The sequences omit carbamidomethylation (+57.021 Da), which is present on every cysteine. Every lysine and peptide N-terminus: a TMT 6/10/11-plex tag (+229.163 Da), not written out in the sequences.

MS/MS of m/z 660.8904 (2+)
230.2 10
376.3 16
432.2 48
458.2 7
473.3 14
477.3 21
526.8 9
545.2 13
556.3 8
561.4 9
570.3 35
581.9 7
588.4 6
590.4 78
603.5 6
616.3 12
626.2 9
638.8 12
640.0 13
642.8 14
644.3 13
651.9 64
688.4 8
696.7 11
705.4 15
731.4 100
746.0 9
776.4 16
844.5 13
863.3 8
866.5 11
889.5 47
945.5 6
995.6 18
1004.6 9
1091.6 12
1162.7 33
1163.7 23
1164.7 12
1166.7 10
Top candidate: SDLADITK (0.99)
Modified residues: only the fixed ones | Elemental formula: C52[13C]8H103N11[15N]2O19 | Theoretical neutral mass: 1319.7702 Da | Error: -3.0 ppm | Share of listed intensity explained: 60% | Bond coverage: 7 of 7 | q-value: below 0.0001 | Protein's organism: Rattus norvegicus
Fragment ions:
mz,ion
376.3,y(1)
477.3,y(2)
590.4,y(3)
705.4,y(4)
776.4,y(5)
889.5,y(6)
1004.6,y(7)
432.2,b(2)
545.2,b(3)
616.3,b(4)
731.4,b(5)
844.5,b(6)
945.5,b(7)
688.4,y(4)-NH3
588.4,a(4)
651.9,precursor-H2O^2+

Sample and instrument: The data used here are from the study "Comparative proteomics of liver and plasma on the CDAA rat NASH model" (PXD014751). The sample under study is from Rattus norvegicus. Sample details: strain: Han Wistar (RjHan:WI); time: 12 weeks on diet; diet: CDAA and CSAA animals mixed in one TMT plex. Digested with trypsin. Spectra from Orbitrap Fusion Lumos, fragmentation method CID. Low-resolution MS/MS; allow 0.5 m/z on fragment masses.